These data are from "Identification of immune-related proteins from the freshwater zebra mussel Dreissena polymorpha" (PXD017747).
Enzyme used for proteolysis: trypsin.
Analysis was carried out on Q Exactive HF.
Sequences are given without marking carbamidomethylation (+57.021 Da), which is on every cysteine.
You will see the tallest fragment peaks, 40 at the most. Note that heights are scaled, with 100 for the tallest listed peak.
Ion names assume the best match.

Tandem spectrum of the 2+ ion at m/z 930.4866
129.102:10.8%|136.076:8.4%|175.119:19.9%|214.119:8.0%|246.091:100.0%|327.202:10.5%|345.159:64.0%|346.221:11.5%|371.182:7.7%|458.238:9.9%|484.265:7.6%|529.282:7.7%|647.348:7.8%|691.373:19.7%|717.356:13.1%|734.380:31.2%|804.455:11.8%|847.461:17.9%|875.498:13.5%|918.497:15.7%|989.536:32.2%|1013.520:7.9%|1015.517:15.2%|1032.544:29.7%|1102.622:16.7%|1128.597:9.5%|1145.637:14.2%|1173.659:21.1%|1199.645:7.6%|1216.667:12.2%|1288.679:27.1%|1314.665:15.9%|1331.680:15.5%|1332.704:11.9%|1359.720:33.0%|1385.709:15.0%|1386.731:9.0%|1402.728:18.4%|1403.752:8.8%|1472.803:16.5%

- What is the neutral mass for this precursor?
  (m/z − 1.00728) × 2 = 1858.959 Da.

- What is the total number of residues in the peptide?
  17 amino acid residues.

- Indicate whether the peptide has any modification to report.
  Yep: carbamylation on K16.

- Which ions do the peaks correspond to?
  y1 at 175.119; NV internal at 214.119; b2 at 246.091; NVL internal at 327.202; b3 at 345.159; y2 at 346.221; b4 at 458.238; b5 at 529.282; y5 at 647.348; y6-NH3 at 717.356; y6 at 734.380; y7 at 847.461; y8 at 918.497; b10 at 1013.520; y9-NH3 at 1015.517; y9 at 1032.544; y10-NH3 at 1128.597; y10 at 1145.637; y11-NH3 at 1199.645; y11 at 1216.667; b13 at 1314.665; y12 at 1331.680; b14 at 1385.709; y13 at 1402.728

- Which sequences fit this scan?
  MNVLADALNAISTAEK[Carbamyl]R 0.90